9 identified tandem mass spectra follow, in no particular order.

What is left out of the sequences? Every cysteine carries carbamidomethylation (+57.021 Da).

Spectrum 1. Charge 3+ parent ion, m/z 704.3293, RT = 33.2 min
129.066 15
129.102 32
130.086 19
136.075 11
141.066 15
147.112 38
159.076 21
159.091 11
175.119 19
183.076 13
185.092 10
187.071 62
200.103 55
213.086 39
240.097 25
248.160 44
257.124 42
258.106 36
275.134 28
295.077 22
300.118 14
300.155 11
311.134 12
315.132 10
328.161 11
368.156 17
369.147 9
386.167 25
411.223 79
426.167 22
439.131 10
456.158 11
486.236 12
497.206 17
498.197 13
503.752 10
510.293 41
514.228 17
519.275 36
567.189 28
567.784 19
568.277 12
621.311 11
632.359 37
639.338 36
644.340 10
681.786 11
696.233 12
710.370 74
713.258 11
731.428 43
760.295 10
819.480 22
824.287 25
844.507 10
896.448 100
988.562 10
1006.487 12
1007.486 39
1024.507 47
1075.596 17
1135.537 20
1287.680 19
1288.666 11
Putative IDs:
#1 M(ox)M(ox)SGQEQPDSGSIVLGDTVK (firm, 99%)
Explained intensity: 27%
Interpreted peaks:
129.066 15 none
129.102 32 y1-H2O
130.086 19 y1-NH3
136.075 11 none
141.066 15 none
147.112 38 y1
159.076 21 none
159.091 11 none
175.119 19 none
183.076 13 none
185.092 10 none
187.071 62 none
200.103 55 none
213.086 39 none
240.097 25 none
248.160 44 none
257.124 42 none
258.106 36 none
275.134 28 none
295.077 22 b2
300.118 14 int PDS
300.155 11 none
311.134 12 none
315.132 10 none
328.161 11 none
368.156 17 int QEQ-H2O
369.147 9 none
386.167 25 int QEQ
411.223 79 none
426.167 22 none
439.131 10 b4
456.158 11 none
486.236 12 none
497.206 17 none
498.197 13 none
503.752 10 none
510.293 41 none
514.228 17 none
519.275 36 y5
567.189 28 b5
567.784 19 none
568.277 12 none
621.311 11 none
632.359 37 y6
639.338 36 none
644.340 10 y13^2
681.786 11 none
696.233 12 b6
710.370 74 none
713.258 11 none
731.428 43 y7
760.295 10 b7-CH4SO
819.480 22 none
824.287 25 b7
844.507 10 y8
896.448 100 none
988.562 10 y10
1006.487 12 none
1007.486 39 none
1024.507 47 none
1075.596 17 y11
1135.537 20 none
1287.680 19 y13
1288.666 11 none

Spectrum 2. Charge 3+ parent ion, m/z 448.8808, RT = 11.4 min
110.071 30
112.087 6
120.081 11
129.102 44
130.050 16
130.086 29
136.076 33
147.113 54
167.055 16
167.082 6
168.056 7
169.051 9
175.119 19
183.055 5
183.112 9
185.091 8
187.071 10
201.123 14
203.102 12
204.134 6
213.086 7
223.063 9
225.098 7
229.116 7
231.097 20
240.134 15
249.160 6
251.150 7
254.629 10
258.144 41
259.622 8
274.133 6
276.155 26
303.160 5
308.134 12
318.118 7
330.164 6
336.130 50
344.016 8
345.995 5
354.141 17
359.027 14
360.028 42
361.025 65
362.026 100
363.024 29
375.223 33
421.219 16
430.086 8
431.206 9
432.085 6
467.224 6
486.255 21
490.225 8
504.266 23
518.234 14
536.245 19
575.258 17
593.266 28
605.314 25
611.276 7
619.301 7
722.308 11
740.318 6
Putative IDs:
#1 ESHLSGETEVEK (firm, 99%)
Explained intensity: 42%
Interpreted peaks:
110.071 30 immonium H
112.087 6 none
120.081 11 none
129.102 44 y1-H2O
130.050 16 none
130.086 29 y1-NH3
136.076 33 none
147.113 54 y1
167.055 16 none
167.082 6 none
168.056 7 none
169.051 9 none
175.119 19 none
183.055 5 none
183.112 9 none
185.091 8 none
187.071 10 none
201.123 14 none
203.102 12 none
204.134 6 none
213.086 7 none
223.063 9 none
225.098 7 none
229.116 7 none
231.097 20 none
240.134 15 none
249.160 6 none
251.150 7 none
254.629 10 none
258.144 41 y2-H2O
259.622 8 none
274.133 6 none
276.155 26 y2
303.160 5 y5^2
308.134 12 none
318.118 7 none
330.164 6 int TEV
336.130 50 b3-H2O
344.016 8 none
345.995 5 none
354.141 17 b3
359.027 14 none
360.028 42 none
361.025 65 none
362.026 100 none
363.024 29 none
375.223 33 y3
421.219 16 none
430.086 8 none
431.206 9 none
432.085 6 none
467.224 6 b4
486.255 21 y4-H2O
490.225 8 none
504.266 23 y4
518.234 14 none
536.245 19 b5-H2O
575.258 17 none
593.266 28 b6-H2O
605.314 25 y5
611.276 7 b6
619.301 7 none
722.308 11 b7-H2O
740.318 6 b7

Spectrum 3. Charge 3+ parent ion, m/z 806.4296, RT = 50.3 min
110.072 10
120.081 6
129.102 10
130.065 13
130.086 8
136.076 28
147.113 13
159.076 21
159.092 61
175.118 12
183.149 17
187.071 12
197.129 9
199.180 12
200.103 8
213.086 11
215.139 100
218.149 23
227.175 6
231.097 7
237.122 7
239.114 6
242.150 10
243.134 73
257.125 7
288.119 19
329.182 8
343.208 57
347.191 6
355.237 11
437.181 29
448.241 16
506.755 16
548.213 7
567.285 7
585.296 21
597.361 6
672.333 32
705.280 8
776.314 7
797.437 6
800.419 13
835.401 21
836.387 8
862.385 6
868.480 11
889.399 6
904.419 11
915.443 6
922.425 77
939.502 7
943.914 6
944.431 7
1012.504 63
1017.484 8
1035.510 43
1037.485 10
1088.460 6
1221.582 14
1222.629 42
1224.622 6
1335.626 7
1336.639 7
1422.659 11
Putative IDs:
#1 LIQLEAEAAQQPLPDQTLDPAR (firm, 99%)
Explained intensity: 23%
Interpreted peaks:
110.072 10 none
120.081 6 none
129.102 10 none
130.065 13 none
130.086 8 none
136.076 28 none
147.113 13 none
159.076 21 none
159.092 61 none
175.118 12 y1
183.149 17 none
187.071 12 none
197.129 9 none
199.180 12 a2
200.103 8 none
213.086 11 none
215.139 100 none
218.149 23 none
227.175 6 b2
231.097 7 none
237.122 7 none
239.114 6 none
242.150 10 none
243.134 73 none
257.125 7 none
288.119 19 none
329.182 8 none
343.208 57 y3
347.191 6 none
355.237 11 b3
437.181 29 none
448.241 16 none
506.755 16 y9^2
548.213 7 none
567.285 7 none
585.296 21 none
597.361 6 b5
672.333 32 none
705.280 8 none
776.314 7 none
797.437 6 b7
800.419 13 y7
835.401 21 none
836.387 8 none
862.385 6 none
868.480 11 b8
889.399 6 none
904.419 11 none
915.443 6 y8
922.425 77 none
939.502 7 b9
943.914 6 none
944.431 7 none
1012.504 63 y9
1017.484 8 none
1035.510 43 none
1037.485 10 none
1088.460 6 none
1221.582 14 none
1222.629 42 y11
1224.622 6 none
1335.626 7 none
1336.639 7 none
1422.659 11 none

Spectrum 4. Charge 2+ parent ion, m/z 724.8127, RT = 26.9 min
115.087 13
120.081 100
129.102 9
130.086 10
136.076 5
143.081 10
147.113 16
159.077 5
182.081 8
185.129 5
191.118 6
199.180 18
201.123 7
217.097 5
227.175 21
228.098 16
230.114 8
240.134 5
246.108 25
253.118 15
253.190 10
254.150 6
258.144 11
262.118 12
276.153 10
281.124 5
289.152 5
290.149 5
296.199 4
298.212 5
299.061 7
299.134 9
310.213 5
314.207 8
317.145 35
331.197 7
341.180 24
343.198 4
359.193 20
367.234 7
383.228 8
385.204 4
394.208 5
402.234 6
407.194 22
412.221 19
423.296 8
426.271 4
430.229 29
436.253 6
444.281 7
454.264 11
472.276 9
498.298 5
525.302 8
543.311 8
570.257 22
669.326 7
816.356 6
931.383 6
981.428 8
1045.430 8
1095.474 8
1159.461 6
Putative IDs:
#1 AAFNNDM(ox)VYMEK (firm, 99%)
Explained intensity: 37%
Interpreted peaks:
115.087 13 a2
120.081 100 immonium F
129.102 9 y1-H2O
130.086 10 y1-NH3
136.076 5 immonium Y
143.081 10 b2
147.113 16 y1
159.077 5 none
182.081 8 none
185.129 5 none
191.118 6 none
199.180 18 none
201.123 7 none
217.097 5 none
227.175 21 none
228.098 16 none
230.114 8 none
240.134 5 none
246.108 25 none
253.118 15 none
253.190 10 none
254.150 6 none
258.144 11 y2-H2O
262.118 12 none
276.153 10 y2
281.124 5 none
289.152 5 none
290.149 5 b3
296.199 4 none
298.212 5 none
299.061 7 none
299.134 9 none
310.213 5 none
314.207 8 none
317.145 35 none
331.197 7 none
341.180 24 none
343.198 4 none
359.193 20 none
367.234 7 none
383.228 8 none
385.204 4 none
394.208 5 none
402.234 6 none
407.194 22 y3
412.221 19 none
423.296 8 none
426.271 4 none
430.229 29 none
436.253 6 none
444.281 7 none
454.264 11 none
472.276 9 none
498.298 5 none
525.302 8 none
543.311 8 none
570.257 22 y4
669.326 7 y5
816.356 6 y6
931.383 6 y7
981.428 8 y8-CH4SO
1045.430 8 y8
1095.474 8 y9-CH4SO
1159.461 6 none

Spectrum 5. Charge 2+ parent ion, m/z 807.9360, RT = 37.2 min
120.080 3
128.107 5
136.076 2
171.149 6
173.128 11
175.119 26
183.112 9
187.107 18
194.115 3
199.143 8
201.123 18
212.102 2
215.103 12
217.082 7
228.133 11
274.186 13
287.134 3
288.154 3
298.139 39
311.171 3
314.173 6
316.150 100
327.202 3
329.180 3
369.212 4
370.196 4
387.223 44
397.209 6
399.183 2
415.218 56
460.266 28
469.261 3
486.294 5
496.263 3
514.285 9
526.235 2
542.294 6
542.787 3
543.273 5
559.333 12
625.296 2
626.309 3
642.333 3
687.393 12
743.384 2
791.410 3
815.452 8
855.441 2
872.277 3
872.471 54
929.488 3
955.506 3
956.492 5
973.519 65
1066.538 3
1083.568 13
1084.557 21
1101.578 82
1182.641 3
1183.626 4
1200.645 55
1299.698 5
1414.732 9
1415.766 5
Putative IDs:
#1 VTDVVQTGQQVWVR (firm, 99%)
Explained intensity: 91%
Interpreted peaks:
120.080 3 none
128.107 5 none
136.076 2 none
171.149 6 int VV-CO
173.128 11 a2
175.119 26 y1
183.112 9 b2-H2O
187.107 18 int DV-CO
194.115 3 none
199.143 8 int VV
201.123 18 b2
212.102 2 none
215.103 12 int DV
217.082 7 int TD
228.133 11 int VQ
274.186 13 y2
287.134 3 int QTG
288.154 3 a3
298.139 39 b3-H2O
311.171 3 int VQT-H2O
314.173 6 int DVV
316.150 100 b3
327.202 3 int VVQ
329.180 3 int VQT
369.212 4 none
370.196 4 none
387.223 44 a4
397.209 6 b4-H2O
399.183 2 none
415.218 56 b4
460.266 28 y3
469.261 3 none
486.294 5 a5
496.263 3 none
514.285 9 b5
526.235 2 none
542.294 6 none
542.787 3 none
543.273 5 none
559.333 12 y4
625.296 2 none
626.309 3 none
642.333 3 none
687.393 12 y5
743.384 2 b7
791.410 3 none
815.452 8 y6
855.441 2 y7-NH3
872.277 3 none
872.471 54 y7
929.488 3 none
955.506 3 y8-H2O
956.492 5 y8-NH3
973.519 65 y8
1066.538 3 none
1083.568 13 y9-H2O
1084.557 21 y9-NH3
1101.578 82 y9
1182.641 3 y10-H2O
1183.626 4 y10-NH3
1200.645 55 y10
1299.698 5 none
1414.732 9 y12
1415.766 5 none

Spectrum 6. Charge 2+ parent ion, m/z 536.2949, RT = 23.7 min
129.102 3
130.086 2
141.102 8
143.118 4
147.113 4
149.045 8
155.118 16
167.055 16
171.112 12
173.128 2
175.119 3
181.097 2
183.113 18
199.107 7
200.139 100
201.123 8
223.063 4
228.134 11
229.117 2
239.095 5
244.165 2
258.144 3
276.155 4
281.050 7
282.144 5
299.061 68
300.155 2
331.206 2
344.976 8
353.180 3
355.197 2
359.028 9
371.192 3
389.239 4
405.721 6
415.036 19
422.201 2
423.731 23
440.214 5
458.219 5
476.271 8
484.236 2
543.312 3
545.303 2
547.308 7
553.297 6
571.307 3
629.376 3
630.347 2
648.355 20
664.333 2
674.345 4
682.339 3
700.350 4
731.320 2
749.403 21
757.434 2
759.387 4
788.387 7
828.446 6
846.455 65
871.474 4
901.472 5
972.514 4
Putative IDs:
#1 VALNEQELR (good, 90%)
Explained intensity: 7%
Interpreted peaks:
129.102 3 none
130.086 2 none
141.102 8 none
143.118 4 a2
147.113 4 none
149.045 8 none
155.118 16 none
167.055 16 none
171.112 12 b2
173.128 2 none
175.119 3 y1
181.097 2 none
183.113 18 none
199.107 7 none
200.139 100 none
201.123 8 none
223.063 4 none
228.134 11 none
229.117 2 none
239.095 5 none
244.165 2 none
258.144 3 none
276.155 4 none
281.050 7 none
282.144 5 none
299.061 68 none
300.155 2 none
331.206 2 none
344.976 8 none
353.180 3 none
355.197 2 none
359.028 9 none
371.192 3 none
389.239 4 none
405.721 6 none
415.036 19 none
422.201 2 none
423.731 23 none
440.214 5 none
458.219 5 none
476.271 8 none
484.236 2 none
543.312 3 none
545.303 2 y4
547.308 7 none
553.297 6 none
571.307 3 none
629.376 3 none
630.347 2 none
648.355 20 none
664.333 2 none
674.345 4 y5
682.339 3 none
700.350 4 none
731.320 2 none
749.403 21 none
757.434 2 none
759.387 4 none
788.387 7 y6
828.446 6 none
846.455 65 none
871.474 4 none
901.472 5 y7
972.514 4 y8

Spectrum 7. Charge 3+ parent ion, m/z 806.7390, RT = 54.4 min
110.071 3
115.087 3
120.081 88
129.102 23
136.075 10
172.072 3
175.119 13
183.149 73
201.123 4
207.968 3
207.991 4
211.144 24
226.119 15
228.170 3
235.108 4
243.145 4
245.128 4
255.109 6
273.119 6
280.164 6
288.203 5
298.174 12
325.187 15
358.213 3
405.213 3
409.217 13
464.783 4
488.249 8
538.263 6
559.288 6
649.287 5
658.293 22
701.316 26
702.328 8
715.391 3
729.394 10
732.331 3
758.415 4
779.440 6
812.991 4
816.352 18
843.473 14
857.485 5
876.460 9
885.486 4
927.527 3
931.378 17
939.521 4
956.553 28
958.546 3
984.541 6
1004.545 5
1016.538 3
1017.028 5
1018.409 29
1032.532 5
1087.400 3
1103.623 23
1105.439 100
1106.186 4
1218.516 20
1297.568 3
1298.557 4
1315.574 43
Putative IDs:
#1 VKPQVYAGLFPISSDDYESFR (firm, 99%)
Explained intensity: 72%
Interpreted peaks:
110.071 3 none
115.087 3 none
120.081 88 immonium F
129.102 23 none
136.075 10 immonium Y
172.072 3 none
175.119 13 y1
183.149 73 none
201.123 4 int IS
207.968 3 none
207.991 4 none
211.144 24 b2-NH3
226.119 15 int PQ
228.170 3 b2
235.108 4 int YA
243.145 4 none
245.128 4 int FP
255.109 6 none
273.119 6 none
280.164 6 int PIS-H2O
288.203 5 none
298.174 12 int PIS
325.187 15 int PQV
358.213 3 b6^2
405.213 3 int YAGL
409.217 13 y3
464.783 4 none
488.249 8 int PQVY
538.263 6 y4
559.288 6 int PQVYA
649.287 5 y11-H2O^2
658.293 22 y11^2
701.316 26 y5
702.328 8 none
715.391 3 none
729.394 10 none
732.331 3 none
758.415 4 none
779.440 6 none
812.991 4 none
816.352 18 y6
843.473 14 b8
857.485 5 none
876.460 9 none
885.486 4 none
927.527 3 none
931.378 17 y7
939.521 4 b9-NH3
956.553 28 b9
958.546 3 none
984.541 6 none
1004.545 5 none
1016.538 3 none
1017.028 5 none
1018.409 29 y8
1032.532 5 none
1087.400 3 none
1103.623 23 b10
1105.439 100 y9
1106.186 4 none
1218.516 20 y10
1297.568 3 y11-H2O
1298.557 4 y11-NH3
1315.574 43 y11

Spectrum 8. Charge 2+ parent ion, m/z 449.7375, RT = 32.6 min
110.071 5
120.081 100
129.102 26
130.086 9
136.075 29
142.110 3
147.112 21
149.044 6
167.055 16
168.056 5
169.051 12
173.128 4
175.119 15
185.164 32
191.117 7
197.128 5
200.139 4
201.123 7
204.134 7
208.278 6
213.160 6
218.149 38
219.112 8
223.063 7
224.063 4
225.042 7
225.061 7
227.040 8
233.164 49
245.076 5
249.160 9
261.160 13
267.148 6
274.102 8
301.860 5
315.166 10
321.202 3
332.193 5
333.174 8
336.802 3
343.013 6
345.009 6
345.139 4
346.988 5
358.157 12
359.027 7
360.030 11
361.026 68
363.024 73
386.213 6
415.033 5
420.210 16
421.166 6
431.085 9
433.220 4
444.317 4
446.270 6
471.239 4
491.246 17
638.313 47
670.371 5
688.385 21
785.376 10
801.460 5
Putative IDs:
#1 LFFASDAK (firm, 99%)
Explained intensity: 44%
Interpreted peaks:
110.071 5 none
120.081 100 immonium F
129.102 26 y1-H2O
130.086 9 y1-NH3
136.075 29 none
142.110 3 none
147.112 21 y1
149.044 6 none
167.055 16 none
168.056 5 none
169.051 12 none
173.128 4 none
175.119 15 none
185.164 32 none
191.117 7 none
197.128 5 none
200.139 4 y2-H2O
201.123 7 y2-NH3
204.134 7 none
208.278 6 none
213.160 6 none
218.149 38 y2
219.112 8 none
223.063 7 none
224.063 4 none
225.042 7 none
225.061 7 none
227.040 8 none
233.164 49 a2
245.076 5 none
249.160 9 none
261.160 13 b2
267.148 6 none
274.102 8 int ASD
301.860 5 none
315.166 10 y3-H2O
321.202 3 none
332.193 5 none
333.174 8 y3
336.802 3 none
343.013 6 none
345.009 6 none
345.139 4 int ASDA
346.988 5 none
358.157 12 none
359.027 7 none
360.030 11 none
361.026 68 none
363.024 73 none
386.213 6 none
415.033 5 none
420.210 16 y4
421.166 6 none
431.085 9 none
433.220 4 none
444.317 4 none
446.270 6 none
471.239 4 none
491.246 17 y5
638.313 47 y6
670.371 5 none
688.385 21 none
785.376 10 y7
801.460 5 none

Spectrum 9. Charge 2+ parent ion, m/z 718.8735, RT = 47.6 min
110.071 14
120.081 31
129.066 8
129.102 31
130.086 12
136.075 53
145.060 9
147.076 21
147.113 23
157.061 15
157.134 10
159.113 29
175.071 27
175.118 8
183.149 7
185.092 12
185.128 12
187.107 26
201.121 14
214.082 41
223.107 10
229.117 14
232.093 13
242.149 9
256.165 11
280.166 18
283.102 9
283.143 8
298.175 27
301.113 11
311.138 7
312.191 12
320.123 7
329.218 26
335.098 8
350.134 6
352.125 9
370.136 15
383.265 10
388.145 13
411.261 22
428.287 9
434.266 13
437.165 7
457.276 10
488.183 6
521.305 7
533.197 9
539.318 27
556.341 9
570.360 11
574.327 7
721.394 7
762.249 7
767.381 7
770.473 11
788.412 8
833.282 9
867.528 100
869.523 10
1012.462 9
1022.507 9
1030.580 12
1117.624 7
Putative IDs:
#1 SVVESFDIDNIAK (good, 90%)
Explained intensity: 19%
Interpreted peaks:
110.071 14 none
120.081 31 immonium F
129.066 8 none
129.102 31 y1-H2O
130.086 12 y1-NH3
136.075 53 none
145.060 9 none
147.076 21 none
147.113 23 y1
157.061 15 none
157.134 10 none
159.113 29 a2
175.071 27 none
175.118 8 none
183.149 7 none
185.092 12 none
185.128 12 none
187.107 26 b2
201.121 14 y2-NH3
214.082 41 none
223.107 10 none
229.117 14 none
232.093 13 none
242.149 9 none
256.165 11 none
280.166 18 none
283.102 9 none
283.143 8 none
298.175 27 none
301.113 11 none
311.138 7 none
312.191 12 none
320.123 7 none
329.218 26 none
335.098 8 none
350.134 6 none
352.125 9 none
370.136 15 none
383.265 10 none
388.145 13 none
411.261 22 none
428.287 9 none
434.266 13 none
437.165 7 none
457.276 10 none
488.183 6 none
521.305 7 none
533.197 9 none
539.318 27 none
556.341 9 none
570.360 11 none
574.327 7 none
721.394 7 none
762.249 7 none
767.381 7 none
770.473 11 none
788.412 8 y7
833.282 9 none
867.528 100 none
869.523 10 none
1012.462 9 none
1022.507 9 y9
1030.580 12 none
1117.624 7 none

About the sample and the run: The sample was digested using trypsin. For these measurements the instrument was Q Exactive and fragmentation was done by HCD.